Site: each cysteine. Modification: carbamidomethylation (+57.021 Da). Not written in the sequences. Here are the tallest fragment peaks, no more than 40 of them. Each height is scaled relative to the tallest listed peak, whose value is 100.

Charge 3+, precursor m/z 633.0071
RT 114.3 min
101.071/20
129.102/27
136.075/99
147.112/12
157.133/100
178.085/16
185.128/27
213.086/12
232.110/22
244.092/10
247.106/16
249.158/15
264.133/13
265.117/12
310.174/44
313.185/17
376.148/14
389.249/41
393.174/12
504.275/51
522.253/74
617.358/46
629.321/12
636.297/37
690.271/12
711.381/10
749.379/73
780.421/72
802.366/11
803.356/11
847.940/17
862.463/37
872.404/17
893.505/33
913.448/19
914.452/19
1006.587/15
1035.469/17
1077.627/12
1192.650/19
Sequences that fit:
* AIQYTQDALIYLN(deam)NKK 0.95
Molecular formula: C86H137N21O27
Calculated mass: 1895.9993 Da
Mass error: +0.1 ppm
Matched intensity: 60%
Cleavages seen: 12 of 15
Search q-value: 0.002
Source protein: YfdX protein (NAMH_1322, B9L5S7)
Position in protein: 52-67
Observed mass: 1895.999 Da
Stretches of unproven order: A1-I2, T5-Q6, N14-K15
Peak identities:
101.071 → imm(Q)
129.102 → y1-H2O
136.075 → imm(Y)
147.112 → y1
157.133 → a2
185.128 → b2
244.092 → internal-QD
247.106 → internal-YT-H2O
265.117 → internal-YT
313.185 → b3
389.249 → y3
393.174 → internal-QYT
504.275 → y4
617.358 → y5
711.381 → y12^2
780.421 → y6
802.366 → b7-H2O
803.356 → b7-NH3
847.940 → y14-H2O^2
893.505 → y7
1006.587 → y8
1077.627 → y9
1192.650 → y10

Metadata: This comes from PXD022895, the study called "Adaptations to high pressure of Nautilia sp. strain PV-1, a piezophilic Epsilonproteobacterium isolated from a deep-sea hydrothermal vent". The sample is from Nautilia sp. PV-1. The sample: strain: PV-1; material: cells; genome: NZ_CP026530. Proteins were subjected to digestion with trypsin. MS instrument: Q Exactive HF.